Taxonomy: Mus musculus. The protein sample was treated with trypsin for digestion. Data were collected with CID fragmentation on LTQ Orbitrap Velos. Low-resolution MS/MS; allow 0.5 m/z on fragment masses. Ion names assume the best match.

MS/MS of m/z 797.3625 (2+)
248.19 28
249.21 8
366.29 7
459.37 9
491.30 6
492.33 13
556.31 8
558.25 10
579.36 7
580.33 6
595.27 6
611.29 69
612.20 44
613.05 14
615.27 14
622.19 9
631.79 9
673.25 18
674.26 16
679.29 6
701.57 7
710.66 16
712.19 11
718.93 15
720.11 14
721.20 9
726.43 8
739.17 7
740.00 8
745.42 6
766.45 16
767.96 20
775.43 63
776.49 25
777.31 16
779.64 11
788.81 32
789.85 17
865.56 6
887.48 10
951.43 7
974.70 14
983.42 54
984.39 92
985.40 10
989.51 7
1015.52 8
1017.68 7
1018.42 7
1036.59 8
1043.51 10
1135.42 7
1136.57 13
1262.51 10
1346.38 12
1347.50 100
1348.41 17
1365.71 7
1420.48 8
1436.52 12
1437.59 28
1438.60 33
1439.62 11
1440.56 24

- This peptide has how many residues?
  Length: 10 residues.

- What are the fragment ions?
  y5 = 611.29, y6 = 726.43, y9 = 1136.57, b2 = 595.27, b5 = 983.42, b5 2+ = 492.33, y8-H2O 2+ = 491.30, precursor-H2O 2+ = 788.81

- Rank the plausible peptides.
  #1 (+229.16)-C(+125.05)HWSDMFTGR [good]

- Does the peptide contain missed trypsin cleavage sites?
  No site was missed.

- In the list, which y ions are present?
  y5, y6 and y9.